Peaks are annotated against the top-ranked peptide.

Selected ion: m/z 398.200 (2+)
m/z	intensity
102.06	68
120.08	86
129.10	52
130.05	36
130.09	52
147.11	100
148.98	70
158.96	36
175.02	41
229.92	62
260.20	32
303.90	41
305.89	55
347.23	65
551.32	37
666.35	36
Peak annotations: y1 +K (147.11), y2 +L (260.20), y3 +S (347.23), y5 +GF (551.32), y6 +D (666.35), b1 +(+42.01)-S (130.05), y1-H2O (129.10), y1-NH3 (130.09), a1 (102.06), imm(F) (120.08)
Leading candidate: (+42.01)-SDGFSLK - very high
Mods: acetylation on the N-terminus; Formula: C35H54N8O13; Intensity explained: 65%

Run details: This one is from Equus caballus. Conditions of this sample: material: superficial digital flexor tendon interfascicular matrix; time: 0-1 month. The peptides come from proteins digested with trypsin. Instrument = Q Exactive.